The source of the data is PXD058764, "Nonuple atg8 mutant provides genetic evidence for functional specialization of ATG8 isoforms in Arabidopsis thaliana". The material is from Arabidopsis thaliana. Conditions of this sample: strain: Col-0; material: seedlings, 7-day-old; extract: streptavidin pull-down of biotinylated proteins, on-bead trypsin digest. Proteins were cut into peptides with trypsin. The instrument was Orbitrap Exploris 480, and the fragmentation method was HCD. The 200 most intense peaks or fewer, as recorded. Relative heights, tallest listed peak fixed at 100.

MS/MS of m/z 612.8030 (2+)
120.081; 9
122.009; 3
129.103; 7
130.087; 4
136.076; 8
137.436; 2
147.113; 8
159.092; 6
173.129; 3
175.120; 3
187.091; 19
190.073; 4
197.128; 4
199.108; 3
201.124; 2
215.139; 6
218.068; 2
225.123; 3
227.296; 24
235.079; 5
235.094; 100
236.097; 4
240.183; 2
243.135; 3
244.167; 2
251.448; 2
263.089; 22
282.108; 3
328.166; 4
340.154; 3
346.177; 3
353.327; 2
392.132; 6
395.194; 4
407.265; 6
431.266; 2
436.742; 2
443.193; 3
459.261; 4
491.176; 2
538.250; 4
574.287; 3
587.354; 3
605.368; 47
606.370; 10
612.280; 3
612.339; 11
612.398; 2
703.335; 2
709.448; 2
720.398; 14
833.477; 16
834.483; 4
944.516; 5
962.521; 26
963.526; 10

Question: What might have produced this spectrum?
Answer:
* C(mmts)IELDPTFLK (near certain)

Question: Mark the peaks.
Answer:
ion	m/z
y1	147.113
y3	407.265
y5	605.368
y6	720.398
y7	833.477
y8	962.521
b2	263.089
b3	392.132
y1-H2O	129.103
y1-NH3	130.087
y5-H2O	587.354
y8-H2O	944.516
a1	122.009
a2	235.094
internal-PT	199.108
internal-IE-CO	215.139
internal-IE-H2O	225.123
internal-IE	243.135
internal-PTF-H2O	328.166
internal-PTF	346.177
internal-PTFL	459.261
Imm-F	120.081
a2 iso1	236.097
y5 iso1	606.370
y7 iso1	834.483
y8 iso1	963.526